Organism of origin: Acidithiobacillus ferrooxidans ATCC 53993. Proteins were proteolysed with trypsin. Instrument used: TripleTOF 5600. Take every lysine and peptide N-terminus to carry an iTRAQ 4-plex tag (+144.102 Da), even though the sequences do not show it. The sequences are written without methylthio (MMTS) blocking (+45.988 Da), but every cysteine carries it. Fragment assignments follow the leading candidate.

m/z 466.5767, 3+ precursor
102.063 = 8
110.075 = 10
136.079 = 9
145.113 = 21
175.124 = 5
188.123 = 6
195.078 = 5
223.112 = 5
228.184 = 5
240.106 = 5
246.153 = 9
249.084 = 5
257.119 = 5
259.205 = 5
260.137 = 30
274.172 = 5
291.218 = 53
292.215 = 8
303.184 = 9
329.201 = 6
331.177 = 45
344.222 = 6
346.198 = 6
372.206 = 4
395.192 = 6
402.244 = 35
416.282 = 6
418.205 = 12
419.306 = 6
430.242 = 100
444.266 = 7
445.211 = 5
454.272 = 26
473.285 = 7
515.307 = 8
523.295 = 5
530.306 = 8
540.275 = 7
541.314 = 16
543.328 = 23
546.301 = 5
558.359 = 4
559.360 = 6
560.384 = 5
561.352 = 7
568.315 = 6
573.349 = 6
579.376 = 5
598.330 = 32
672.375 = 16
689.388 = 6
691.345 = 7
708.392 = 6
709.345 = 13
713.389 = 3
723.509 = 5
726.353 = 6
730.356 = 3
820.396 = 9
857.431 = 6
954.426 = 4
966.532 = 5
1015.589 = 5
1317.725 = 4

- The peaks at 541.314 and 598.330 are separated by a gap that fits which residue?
  The match is glycine (G): gap 57.016, residue mass 57.021.

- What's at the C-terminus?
  K, lysine.

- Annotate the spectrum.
  y1+ 291.218, y2+ 454.272, y3+ 541.314, y4+ 598.330, b1+ 260.137, b2+ 331.177, b3+ 430.242, b4+ 543.328, b5+ 672.375, y3-H2O+ 523.295, y5-H2O+ 708.392, a2+ 303.184, a3+ 402.244, immonium Y 136.079

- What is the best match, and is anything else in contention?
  {"DAVIEQGSYK": "90%"}

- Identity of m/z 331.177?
  m/z: 331.177 | Ion: b2+ | Description: the first 2 residues (DA), charge 1+

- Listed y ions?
  y1, y2, y3 and y4.

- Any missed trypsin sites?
  There are none.

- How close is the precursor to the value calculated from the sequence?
  The error is -25.7 ppm, given a calculated m/z of 466.5887.